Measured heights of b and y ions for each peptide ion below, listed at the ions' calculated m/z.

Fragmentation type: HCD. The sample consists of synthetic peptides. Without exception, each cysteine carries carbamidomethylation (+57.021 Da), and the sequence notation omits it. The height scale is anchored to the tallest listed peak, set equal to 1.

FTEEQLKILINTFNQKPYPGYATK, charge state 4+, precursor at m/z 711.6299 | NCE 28
899.802 ... 1.000 [b23+++]
866.120 ... 0.948 [b22+++]
896.451 ... 0.835 [y8]
865.799 ... 0.794 [y22+++]
899.481 ... 0.701 [y23+++]
814.907 ... 0.608 [y14++]
636.335 ... 0.412 [y6]
871.449 ... 0.392 [y15++]
707.362 ... 0.340 [y12++]
249.123 ... 0.309 [b2]
927.991 ... 0.237 [y16++]
757.886 ... 0.206 [y13++]
989.530 ... 0.206 [b8]
822.785 ... 0.196 [y21+++]
984.533 ... 0.186 [y17++]
748.351 ... 0.144 [b6]
1102.614 ... 0.144 [b9]
633.828 ... 0.124 [y11++]
1048.581 ... 0.103 [y18++]
248.160 ... 0.093 [y2]
876.446 ... 0.093 [b7]
1024.546 ... 0.093 [y9]
147.113 ... 0.082 [y1]
699.389 ... 0.072 [y18+++]
1266.648 ... 0.072 [y11]
319.198 ... 0.062 [y3]
495.269 ... 0.062 [b8++]
512.777 ... 0.062 [y9++]
581.302 ... 0.052 [y15+++]
635.267 ... 0.052 [b5]
799.398 ... 0.052 [y7]
448.729 ... 0.041 [y8++]
507.209 ... 0.041 [b4]
842.441 ... 0.041 [b21+++]
910.483 ... 0.041 [b15++]
1152.605 ... 0.041 [y10]
1215.698 ... 0.041 [b10]
318.671 ... 0.031 [y6++]
378.166 ... 0.031 [b3]
539.282 ... 0.031 [y5]
551.811 ... 0.031 [b9++]
737.084 ... 0.031 [y19+++]
779.770 ... 0.031 [y20+++]
1104.589 ... 0.031 [b18++]
1105.123 ... 0.031 [y19++]
482.261 ... 0.021 [y4]

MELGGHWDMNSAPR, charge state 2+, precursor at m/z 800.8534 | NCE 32
976.431 ... 1.000 [y8]
670.812 ... 0.560 [y12++]
790.351 ... 0.560 [y7]
675.324 ... 0.430 [y6]
557.248 ... 0.420 [y9++]
1227.532 ... 0.410 [y11]
261.090 ... 0.400 [b2]
614.270 ... 0.340 [y11++]
1113.489 ... 0.190 [y9]
272.172 ... 0.180 [y2]
625.276 ... 0.170 [b6]
1340.616 ... 0.170 [y12]
1170.511 ... 0.150 [y10]
544.284 ... 0.110 [y5]
585.759 ... 0.110 [y10++]
735.333 ... 0.110 [y13++]
430.241 ... 0.100 [y4]
926.383 ... 0.090 [b8]
175.119 ... 0.070 [y1]
343.209 ... 0.070 [y3]
811.356 ... 0.060 [b7]
1171.466 ... 0.050 [b10]
374.174 ... 0.030 [b3]
1329.535 ... 0.030 [b12]
1469.659 ... 0.030 [y13]
1057.423 ... 0.020 [b9]
1258.498 ... 0.020 [b11]
488.217 ... 0.010 [b5]

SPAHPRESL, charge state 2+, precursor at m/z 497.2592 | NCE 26
601.330 ... 1.000 [y5]
393.188 ... 0.350 [b4]
453.743 ... 0.350 [y8++]
369.698 ... 0.300 [y6++]
738.389 ... 0.300 [y6]
405.217 ... 0.240 [y7++]
809.426 ... 0.240 [y7]
185.092 ... 0.120 [b2]
256.129 ... 0.100 [b3]
431.712 ... 0.070 [b8++]
110.071 ... 0.050 [imm(H)]
388.196 ... 0.040 [b7++]
504.278 ... 0.020 [y4]

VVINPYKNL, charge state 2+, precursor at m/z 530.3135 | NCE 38
199.144 ... 1.000 [b2]
634.356 ... 0.660 [y5]
374.240 ... 0.520 [y3]
748.399 ... 0.150 [y6]
317.682 ... 0.120 [y5++]
537.303 ... 0.120 [y4]
246.145 ... 0.090 [y2]
132.102 ... 0.070 [y1]
312.228 ... 0.070 [b3]
861.483 ... 0.050 [y7]
426.271 ... 0.030 [b4]
374.703 ... 0.010 [y6++]
523.324 ... 0.010 [b5]

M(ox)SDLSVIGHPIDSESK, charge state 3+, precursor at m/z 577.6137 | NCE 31
775.383 ... 1.000 [y7]
634.828 ... 0.790 [y12++]
541.777 ... 0.400 [y10++]
969.464 ... 0.380 [y9]
234.145 ... 0.370 [y2]
591.312 ... 0.360 [y11++]
147.113 ... 0.330 [y1]
691.370 ... 0.320 [y13++]
235.075 ... 0.300 [b2]
350.102 ... 0.250 [b3]
450.219 ... 0.220 [y4]
748.883 ... 0.200 [y14++]
792.399 ... 0.200 [y15++]
485.235 ... 0.190 [y9++]
388.195 ... 0.160 [y7++]
456.725 ... 0.160 [y8++]
1082.548 ... 0.160 [y10]
912.442 ... 0.130 [y8]
565.246 ... 0.070 [y5]
678.330 ... 0.060 [y6]
363.187 ... 0.040 [y3]

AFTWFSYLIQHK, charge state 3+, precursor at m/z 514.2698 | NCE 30
1035.562 ... 1.000 [y8]
888.494 ... 0.860 [y7]
525.314 ... 0.670 [y4]
661.848 ... 0.510 [y10++]
219.113 ... 0.480 [b2]
638.398 ... 0.480 [y5]
518.285 ... 0.430 [y8++]
284.172 ... 0.400 [y2]
611.324 ... 0.360 [y9++]
801.462 ... 0.320 [y6]
412.230 ... 0.270 [y3]
320.160 ... 0.120 [b3]
147.113 ... 0.090 [y1]
319.703 ... 0.090 [y5++]
444.751 ... 0.080 [y7++]
401.235 ... 0.070 [y6++]
735.382 ... 0.070 [y11++]
263.161 ... 0.060 [y4++]
1221.641 ... 0.040 [y9]

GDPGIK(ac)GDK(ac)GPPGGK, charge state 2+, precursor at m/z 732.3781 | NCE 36
455.261 ... 1.000 [y5]
646.354 ... 0.850 [y13++]
854.437 ... 0.840 [y9]
1024.542 ... 0.720 [y10]
512.283 ... 0.600 [y6]
682.388 ... 0.450 [y7]
358.208 ... 0.380 [y4]
610.320 ... 0.280 [b6]
327.130 ... 0.260 [b4]
1194.648 ... 0.190 [y12]
440.214 ... 0.180 [b5]
512.775 ... 0.140 [y10++]
261.156 ... 0.130 [y3]
797.415 ... 0.120 [y8]
204.134 ... 0.090 [y2]
1137.626 ... 0.080 [y11]
667.341 ... 0.070 [b7]
270.108 ... 0.060 [b3]
147.113 ... 0.050 [y1]
569.317 ... 0.030 [y11++]
1009.495 ... 0.020 [b10]
173.056 ... 0.010 [b2]
952.473 ... 0.010 [b9]
1291.700 ... 0.010 [y13]

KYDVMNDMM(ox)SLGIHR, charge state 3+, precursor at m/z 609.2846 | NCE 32
482.283 ... 1.000 [y4]
682.399 ... 0.760 [y6]
866.371 ... 0.540 [b7]
175.119 ... 0.320 [y1]
595.367 ... 0.260 [y5]
829.435 ... 0.260 [y7]
312.178 ... 0.230 [y2]
997.412 ... 0.210 [b8]
506.261 ... 0.150 [b4]
637.301 ... 0.150 [b5]
425.262 ... 0.120 [y3]
433.689 ... 0.110 [b7++]
415.221 ... 0.100 [y7++]
407.193 ... 0.070 [b3]
480.741 ... 0.070 [y8++]
241.645 ... 0.060 [y4++]
751.344 ... 0.060 [b6]
660.797 ... 0.050 [y11++]
960.475 ... 0.050 [y8]
1231.479 ... 0.050 [b10]
292.166 ... 0.040 [b2]
572.727 ... 0.040 [b9++]
595.276 ... 0.040 [y10++]
710.331 ... 0.040 [y12++]
1189.545 ... 0.040 [y10]
156.593 ... 0.030 [y2++]
341.703 ... 0.030 [y6++]
538.255 ... 0.030 [y9++]
767.844 ... 0.030 [y13++]
616.243 ... 0.020 [b10++]
1075.502 ... 0.020 [y9]
1144.447 ... 0.020 [b9]
1401.585 ... 0.020 [b12]
376.176 ... 0.010 [b6++]
499.210 ... 0.010 [b8++]
1320.586 ... 0.010 [y11]
1514.669 ... 0.010 [b13]

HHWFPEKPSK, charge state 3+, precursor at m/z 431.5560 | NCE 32
275.125 ... 1.000 [b2]
331.198 ... 0.950 [y3]
685.388 ... 0.590 [y6]
461.204 ... 0.500 [b3]
459.293 ... 0.300 [y4]
343.198 ... 0.240 [y6++]
234.145 ... 0.220 [y2]
608.273 ... 0.160 [b4]
147.113 ... 0.150 [y1]
588.335 ... 0.130 [y5]
231.106 ... 0.100 [b3++]
832.456 ... 0.050 [y7]
304.640 ... 0.030 [b4++]
138.066 ... 0.020 [b2++]
416.732 ... 0.020 [y7++]
834.368 ... 0.020 [b6]
1018.536 ... 0.020 [y8]